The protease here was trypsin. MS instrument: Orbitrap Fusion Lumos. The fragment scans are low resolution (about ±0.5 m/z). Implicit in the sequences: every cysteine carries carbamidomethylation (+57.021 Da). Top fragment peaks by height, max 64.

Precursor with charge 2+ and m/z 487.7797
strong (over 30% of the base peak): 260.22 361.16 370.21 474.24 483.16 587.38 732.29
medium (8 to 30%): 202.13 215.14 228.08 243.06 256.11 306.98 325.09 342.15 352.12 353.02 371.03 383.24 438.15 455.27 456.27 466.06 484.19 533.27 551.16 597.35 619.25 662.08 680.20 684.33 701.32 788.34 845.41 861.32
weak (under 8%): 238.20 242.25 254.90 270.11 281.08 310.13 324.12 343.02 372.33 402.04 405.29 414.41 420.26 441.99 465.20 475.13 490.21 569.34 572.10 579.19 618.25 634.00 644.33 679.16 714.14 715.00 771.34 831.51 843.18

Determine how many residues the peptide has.
The peptide is 9 residues long.

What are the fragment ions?
260.22 = y2 | 361.16 = y3 | 474.24 = y4 | 587.38 = y5 | 701.32 = y6 | 788.34 = y7 | 845.41 = y8 | 243.06 = y2-NH3 | 456.27 = y4-H2O | 569.34 = y5-H2O | 684.33 = y6-NH3 | 771.34 = y7-NH3 | 256.11 = b3-H2O | 483.16 = b5-H2O | 475.13 = y4 iso1 | 484.19 = b5-H2O iso1

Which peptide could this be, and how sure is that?
EGSNLLTIK - 0.99